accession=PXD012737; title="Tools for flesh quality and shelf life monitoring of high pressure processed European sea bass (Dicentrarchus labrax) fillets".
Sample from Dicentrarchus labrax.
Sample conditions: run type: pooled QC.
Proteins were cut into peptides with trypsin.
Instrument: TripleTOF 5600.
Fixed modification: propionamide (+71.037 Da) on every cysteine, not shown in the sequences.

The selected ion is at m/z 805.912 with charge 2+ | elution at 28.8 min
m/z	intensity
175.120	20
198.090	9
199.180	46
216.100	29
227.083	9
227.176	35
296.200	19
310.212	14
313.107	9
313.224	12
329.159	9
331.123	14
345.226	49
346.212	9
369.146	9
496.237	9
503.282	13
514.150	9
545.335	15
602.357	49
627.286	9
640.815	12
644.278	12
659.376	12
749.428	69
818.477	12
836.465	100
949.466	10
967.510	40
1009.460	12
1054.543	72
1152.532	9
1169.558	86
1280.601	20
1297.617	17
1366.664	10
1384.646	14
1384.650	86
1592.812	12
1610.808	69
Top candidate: LLSQDSMSFGSLGIR
Confidence: 99%
Could also be: none found
PTMs: none
Calculated monoisotopic mass: 1609.8134 Da
Explained intensity: 82%
Bond coverage: 11 of 14
Species: Dicentrarchus labrax
Fragment annotation: 175.12 is y1, 345.23 is y3, 545.34 is y5, 602.36 is y6, 749.43 is y7, 836.47 is y8, 967.51 is y9, 1054.54 is y10, 1169.56 is y11, 1297.62 is y12, 1384.65 is y13, 227.18 is b2, 1009.46 is b9, 1152.53 is y11-NH3, 1280.60 is y12-NH3, 1366.66 is y13-H2O, 296.20 is b3-H2O, 627.29 is b6-NH3, 199.18 is a2, 1610.81 is precursor, 216.10 is int SQ, 331.12 is int SQD